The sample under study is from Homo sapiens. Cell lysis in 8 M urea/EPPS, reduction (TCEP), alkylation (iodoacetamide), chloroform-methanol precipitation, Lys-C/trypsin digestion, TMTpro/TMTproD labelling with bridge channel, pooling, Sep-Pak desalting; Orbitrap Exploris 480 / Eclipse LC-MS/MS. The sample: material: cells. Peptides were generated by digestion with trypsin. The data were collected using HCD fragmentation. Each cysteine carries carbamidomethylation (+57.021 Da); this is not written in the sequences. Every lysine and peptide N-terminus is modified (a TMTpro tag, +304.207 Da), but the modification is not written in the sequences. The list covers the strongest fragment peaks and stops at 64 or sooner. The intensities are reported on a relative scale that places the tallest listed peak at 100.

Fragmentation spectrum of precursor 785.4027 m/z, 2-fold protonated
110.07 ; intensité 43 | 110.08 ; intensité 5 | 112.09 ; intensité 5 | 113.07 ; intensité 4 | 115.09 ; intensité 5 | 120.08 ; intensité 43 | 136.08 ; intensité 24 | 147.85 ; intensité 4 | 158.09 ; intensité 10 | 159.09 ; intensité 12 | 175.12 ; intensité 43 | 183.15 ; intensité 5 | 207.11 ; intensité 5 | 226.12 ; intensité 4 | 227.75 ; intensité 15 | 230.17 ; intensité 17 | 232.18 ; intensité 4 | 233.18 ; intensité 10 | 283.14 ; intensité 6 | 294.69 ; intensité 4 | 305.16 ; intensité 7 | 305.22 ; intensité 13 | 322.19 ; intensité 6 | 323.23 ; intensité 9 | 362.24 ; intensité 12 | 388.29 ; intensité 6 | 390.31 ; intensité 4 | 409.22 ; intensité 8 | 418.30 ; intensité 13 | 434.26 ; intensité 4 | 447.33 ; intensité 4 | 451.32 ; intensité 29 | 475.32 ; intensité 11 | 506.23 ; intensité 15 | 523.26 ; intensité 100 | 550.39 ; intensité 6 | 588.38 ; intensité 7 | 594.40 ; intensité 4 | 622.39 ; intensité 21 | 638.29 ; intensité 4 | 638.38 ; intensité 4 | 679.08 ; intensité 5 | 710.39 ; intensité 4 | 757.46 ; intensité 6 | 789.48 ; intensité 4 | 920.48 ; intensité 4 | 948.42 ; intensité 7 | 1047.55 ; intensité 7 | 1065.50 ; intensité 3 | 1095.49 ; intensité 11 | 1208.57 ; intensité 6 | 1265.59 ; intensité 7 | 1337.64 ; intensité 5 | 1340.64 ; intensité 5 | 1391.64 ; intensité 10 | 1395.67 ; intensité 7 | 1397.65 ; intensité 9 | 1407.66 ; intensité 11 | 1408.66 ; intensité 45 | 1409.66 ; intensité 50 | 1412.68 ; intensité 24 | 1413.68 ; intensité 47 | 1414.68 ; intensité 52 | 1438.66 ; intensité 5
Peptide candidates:
1) GLFYFDNSFR (prob. 99%)
Error: -2.5 ppm
Backbone bonds with an ion: 8 of 9
Stretches of unproven order: Y4-F5
Fragment ions: 523.26 y4; 120.08 immonium F; 175.12 y1; 136.08 immonium Y; 622.39 b3; 506.23 y4-NH3; 305.22 tag ion; 362.24 b1; 1095.49 y8; 475.32 b2; 158.09 y1-NH3; 409.22 y3; 305.16 y2-NH3; 1047.55 b6; 948.42 y7; 322.19 y2; 1208.57 y9; 112.09 immonium R-NH3; 638.29 y5; 447.33 a2; 594.40 a3